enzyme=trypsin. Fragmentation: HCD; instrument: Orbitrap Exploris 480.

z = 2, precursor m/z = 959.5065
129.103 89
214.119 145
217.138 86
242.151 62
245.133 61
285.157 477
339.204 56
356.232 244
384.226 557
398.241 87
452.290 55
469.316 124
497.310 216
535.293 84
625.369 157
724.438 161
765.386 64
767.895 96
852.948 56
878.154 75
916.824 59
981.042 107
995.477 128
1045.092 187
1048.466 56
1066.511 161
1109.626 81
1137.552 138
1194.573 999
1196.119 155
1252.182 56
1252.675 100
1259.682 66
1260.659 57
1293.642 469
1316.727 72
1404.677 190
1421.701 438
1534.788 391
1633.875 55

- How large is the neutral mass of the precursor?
  First m/z − 1.00728, then × 2: 1916.998 Da.

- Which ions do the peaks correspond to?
  129.10 y1-H2O; 214.12 b3; 242.15 IQ internal; 285.16 b4; 356.23 a5; 384.23 b5; 398.24 IQVG internal; 469.32 a6; 497.31 b6; 535.29 y4; 625.37 b7; 724.44 b8; 765.39 y6; 767.90 y14 2+; 852.95 y16 2+; 995.48 y8; 1066.51 y9; 1137.55 y10; 1194.57 y11; 1293.64 y12; 1404.68 y13-NH3; 1421.70 y13; 1534.79 y14

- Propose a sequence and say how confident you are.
  GGVAVIQVGAATETEMKEK (0.99)

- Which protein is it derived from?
  Chaperonin GroEL (groL, A0A6N7INE3, Desulfofundulus thermobenzoicus), residues 373 to 391 (shared; other genes: 1).

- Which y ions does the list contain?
  y4, y6, y8, y9, y10, y11, y12, y13, y14 and y16.

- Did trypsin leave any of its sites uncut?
  1, on the C-terminal side of K17.